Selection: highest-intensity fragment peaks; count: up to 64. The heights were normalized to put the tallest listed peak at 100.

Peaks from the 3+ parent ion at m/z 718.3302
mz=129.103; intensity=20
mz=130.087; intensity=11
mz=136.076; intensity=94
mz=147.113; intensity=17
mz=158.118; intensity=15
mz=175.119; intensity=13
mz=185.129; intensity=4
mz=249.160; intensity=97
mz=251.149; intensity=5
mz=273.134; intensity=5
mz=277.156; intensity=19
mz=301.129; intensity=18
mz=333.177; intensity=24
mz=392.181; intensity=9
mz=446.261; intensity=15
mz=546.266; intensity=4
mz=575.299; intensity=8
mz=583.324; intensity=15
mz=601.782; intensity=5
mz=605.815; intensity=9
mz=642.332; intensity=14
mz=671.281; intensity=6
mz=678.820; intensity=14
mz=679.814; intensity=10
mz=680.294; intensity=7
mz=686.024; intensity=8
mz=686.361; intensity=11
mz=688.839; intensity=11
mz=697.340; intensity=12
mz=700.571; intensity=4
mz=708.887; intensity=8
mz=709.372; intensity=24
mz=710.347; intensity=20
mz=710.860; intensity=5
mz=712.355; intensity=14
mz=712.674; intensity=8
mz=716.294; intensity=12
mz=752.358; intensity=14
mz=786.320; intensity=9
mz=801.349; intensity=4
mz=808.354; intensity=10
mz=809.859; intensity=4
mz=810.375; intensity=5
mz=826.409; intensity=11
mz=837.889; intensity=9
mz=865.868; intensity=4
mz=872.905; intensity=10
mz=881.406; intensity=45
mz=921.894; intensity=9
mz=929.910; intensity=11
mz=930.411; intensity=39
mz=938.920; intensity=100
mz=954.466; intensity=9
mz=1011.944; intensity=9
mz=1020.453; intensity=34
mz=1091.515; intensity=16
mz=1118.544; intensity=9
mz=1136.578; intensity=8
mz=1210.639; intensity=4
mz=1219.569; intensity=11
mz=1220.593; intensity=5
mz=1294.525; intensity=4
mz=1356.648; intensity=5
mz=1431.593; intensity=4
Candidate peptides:
1) LYDSGNFHQHQNEHIGEK (confidence 99%)
PTMs: none; Elemental formula: C93H133N29O31; Precursor error: -1.6 ppm; Intensity explained: 68%; Cleavages seen: 15 of 17
Fragment annotation: y1-H2O 129.103, y1-NH3 130.087, Y immonium 136.076, y1 147.113, a2 249.160, HI internal 251.149, b2 277.156, y3 333.177, b3 392.181, y4 446.261, y9²⁺ 546.266, y5 583.324, y10-NH3²⁺ 601.782, y11²⁺ 678.820, y6 712.355, y12²⁺ 752.358, y7 826.409, y14²⁺ 837.889, y15²⁺ 881.406, y16-H2O²⁺ 929.910, b16-H2O²⁺ 930.411, y16²⁺ 938.920, y8 954.466, y17-NH3²⁺ 1011.944, y17²⁺ 1020.453, y9 1091.515, y10 1219.569, y11 1356.648

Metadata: Sample: Homo sapiens. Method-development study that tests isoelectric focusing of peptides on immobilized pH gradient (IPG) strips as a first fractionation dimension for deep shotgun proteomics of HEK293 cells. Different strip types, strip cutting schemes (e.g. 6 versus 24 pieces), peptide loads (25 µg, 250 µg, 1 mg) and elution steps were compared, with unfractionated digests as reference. HEK293 protein digest; peptides focused on 7 cm IPG strips (pH 3-10 linear or other gradients), strips cut into pieces, peptides eluted and analysed by LC-MS/MS on a Q Exactive. Conditions of this sample: run type: fraction series; strain: HEK293; material: cells; dose: 250 µg peptide; fraction: 05. Cleaved with trypsin. Fragmented by HCD.